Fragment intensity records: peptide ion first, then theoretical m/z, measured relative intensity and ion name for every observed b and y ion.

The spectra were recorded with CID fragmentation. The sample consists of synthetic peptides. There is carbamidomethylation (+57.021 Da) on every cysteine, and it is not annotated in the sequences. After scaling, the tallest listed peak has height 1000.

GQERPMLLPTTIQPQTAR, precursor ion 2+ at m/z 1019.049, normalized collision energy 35
[315.13,8] [b3], [347.20,28] [y3], [471.23,289] [b4]
[475.26,13] [y4], [508.28,41] [y9^2], [562.30,4] [b10^2]
[568.28,16] [b5], [572.32,219] [y5], [613.35,11] [y11^2]
[669.37,13] [b12^2], [699.32,28] [b6], [700.37,72] [y6]
[733.40,16] [b13^2], [735.41,9] [y13^2], [781.92,18] [b14^2]
[812.41,85] [b7], [813.46,132] [y7], [861.99,887] [y15^2]
[896.47,50] [b16^2], [914.51,65] [y8], [925.49,472] [b8]
[926.51,153] [y16^2], [990.54,18] [y17^2], [1022.55,12] [b9]
[1112.61,1000] [y10], [1123.59,49] [b10], [1224.64,59] [b11]
[1225.69,301] [y11], [1337.72,190] [b12], [1338.77,179] [y12]
[1465.78,626] [b13], [1469.81,36] [y13], [1562.84,4] [b14]
[1566.87,791] [y14], [1690.89,37] [b15], [1722.97,4] [y15]
[1791.94,7] [b16], [1862.98,88] [b17]

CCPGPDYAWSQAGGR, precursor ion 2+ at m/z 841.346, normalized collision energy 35
[289.16,17] [y3], [321.07,97] [b2], [360.20,18] [y4]
[381.19,1] [y7^2], [418.12,8] [b3], [475.14,25] [b4]
[488.26,15] [y5], [498.24,4] [y9^2], [572.20,3] [b5]
[575.29,110] [y6], [604.28,14] [y11^2], [681.32,1000] [y13^2]
[687.22,32] [b6], [761.33,114] [y14^2], [761.37,114] [y7]
[832.41,284] [y8], [850.29,4] [b7], [921.32,27] [b8]
[995.47,98] [y9], [1107.40,44] [b9], [1110.50,7] [y10]
[1194.43,10] [b10], [1207.55,67] [y11], [1264.57,24] [y12]
[1322.49,8] [b11], [1361.62,417] [y13], [1393.53,9] [b12]
[1450.55,5] [b13], [1507.57,4] [b14]

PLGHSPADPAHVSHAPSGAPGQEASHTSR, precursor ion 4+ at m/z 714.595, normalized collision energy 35
[211.14,9] [b2], [250.63,2] [y4^2], [262.15,29] [y2]
[263.13,94] [y7^3], [268.17,12] [b3], [295.16,10] [b6^2]
[357.17,14] [y10^3], [363.20,48] [y3], [388.19,16] [b8^2]
[393.87,15] [b12^3], [394.19,15] [y7^2], [405.22,93] [b4]
[461.22,9] [y14^3], [468.57,19] [b14^3], [472.24,88] [b10^2]
[484.90,28] [y15^3], [486.73,28] [y9^2], [492.24,136] [b15^3]
[492.26,136] [b5], [500.26,64] [y4], [524.60,17] [b16^3]
[530.59,17] [y16^3], [535.25,555] [y10^2], [540.76,75] [b11^2]
[553.61,37] [b17^3], [559.60,23] [y17^3], [570.77,29] [y11^2]
[572.61,40] [b18^3], [587.29,132] [y5], [589.31,40] [b6]
[592.62,83] [y18^3], [596.29,43] [b19^3], [599.28,57] [y12^2]
[628.64,50] [b20^3], [633.81,78] [b13^2], [638.31,145] [y19^3]
[642.80,58] [y13^2], [658.33,196] [y6], [660.35,53] [b7]
[661.98,118] [y20^3], [690.34,81] [b22^3], [691.33,406] [y14^2]
[694.34,1000] [y21^3], [726.84,33] [y15^2], [732.68,33] [y22^3]
[733.35,73] [b23^3], [756.36,33] [y23^3], [775.37,418] [b8]
[786.39,37] [b16^2], [787.37,105] [y7], [788.71,470] [y24^3]
[829.91,92] [b17^2], [831.73,35] [b26^3], [838.89,192] [y17^2]
[858.42,83] [b18^2], [865.41,17] [b27^3], [872.43,9] [b9]
[894.42,539] [b28^3], [915.43,46] [y8], [942.46,40] [b20^2]
[943.46,68] [b10], [956.95,25] [y19^2], [970.97,28] [b21^2]
[972.45,72] [y9], [992.47,18] [y20^2], [1035.00,3] [b22^2]
[1069.50,132] [y10], [1080.52,14] [b11], [1098.51,21] [y22^2]
[1099.52,29] [b23^2], [1134.03,3] [y23^2], [1140.54,9] [y11]
[1179.59,20] [b12], [1197.56,12] [y12], [1247.09,3] [b26^2]
[1266.62,11] [b13], [1284.59,5] [y13], [1297.61,10] [b27^2]
[1381.65,10] [y14], [1452.68,5] [y15]

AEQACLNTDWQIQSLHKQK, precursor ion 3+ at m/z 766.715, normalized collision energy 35
[275.17,49] [y2], [327.21,33] [y5^2], [329.15,161] [b3]
[370.72,34] [y6^2], [400.18,81] [b4], [403.27,18] [y3]
[491.30,32] [y8^2], [540.33,89] [y4], [555.32,31] [y9^2]
[560.21,192] [b5], [648.36,211] [y10^2], [653.41,198] [y5]
[673.30,167] [b6], [740.44,162] [y6], [787.34,56] [b7]
[813.42,656] [y13^2], [868.50,47] [y7], [869.97,313] [y14^2]
[888.39,54] [b8], [948.44,48] [b16^2], [949.98,992] [y15^2]
[981.58,12] [y8], [985.50,1000] [y16^2], [1003.41,63] [b9]
[1012.49,97] [b17^2], [1049.53,533] [y17^2], [1076.52,68] [b18^2]
[1109.64,9] [y9], [1114.05,9] [y18^2], [1189.49,14] [b10]
[1295.72,13] [y10], [1317.55,8] [b11], [1430.64,3] [b12]
[1511.80,10] [y12], [1558.70,14] [b13]

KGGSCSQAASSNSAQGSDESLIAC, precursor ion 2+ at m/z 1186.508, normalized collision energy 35
[363.17,23] [y3], [476.25,24] [y4], [490.21,36] [b5]
[563.29,22] [y5], [568.24,3] [b12^2], [577.24,54] [b6]
[647.28,24] [b14^2], [692.33,41] [y6], [705.30,126] [b7]
[711.31,24] [b15^2], [776.34,203] [b8], [783.33,8] [b17^2]
[807.36,25] [y7], [840.85,44] [b18^2], [847.37,493] [b9]
[894.39,57] [y8], [905.37,53] [b19^2], [934.40,274] [b10]
[948.88,54] [b20^2], [951.41,154] [y9], [1005.43,335] [b21^2]
[1021.44,177] [b11], [1061.97,1000] [b22^2], [1079.47,482] [y10]
[1097.49,675] [b23^2], [1135.48,231] [b12], [1150.50,278] [y11]
[1222.51,171] [b13], [1237.54,62] [y12], [1293.55,338] [b14]
[1351.58,89] [y13], [1421.61,500] [b15], [1438.61,121] [y14]
[1478.63,103] [b16], [1525.64,234] [y15], [1565.66,114] [b17]
[1596.68,108] [y16], [1667.72,98] [y17], [1680.69,118] [b18]
[1795.78,19] [y18], [1809.73,113] [b19], [1882.81,23] [y19]
[1896.76,55] [b20]